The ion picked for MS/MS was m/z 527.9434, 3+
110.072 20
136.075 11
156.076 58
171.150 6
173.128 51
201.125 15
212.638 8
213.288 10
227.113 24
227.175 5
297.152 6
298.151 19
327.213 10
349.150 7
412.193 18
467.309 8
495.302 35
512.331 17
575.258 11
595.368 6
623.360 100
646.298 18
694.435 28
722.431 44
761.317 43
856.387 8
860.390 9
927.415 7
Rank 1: GRIPAQVVDAYNAAH
Conf.: firm
Molecular formula: C69H108N22O21
Calculated monoisotopic mass: 1580.8059 Da
Precursor error: +1.5 ppm
Residues whose order the peaks leave open: G1-I3
Marked peaks:
110.072 immonium H
136.075 immonium Y
156.076 y1
212.638 b4++
227.113 y2
298.151 y3
327.213 b3
349.150 AYN internal
412.193 y4
467.309 a5
495.302 b5
575.258 y5
595.368 a6
623.360 b6
646.298 y6
694.435 a7
722.431 b7
761.317 y7
860.390 y8

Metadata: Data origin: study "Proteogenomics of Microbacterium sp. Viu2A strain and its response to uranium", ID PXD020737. The sample derives from Microbacterium sp. Protein digestion was performed with trypsin. Acquisition was done on Q Exactive HF.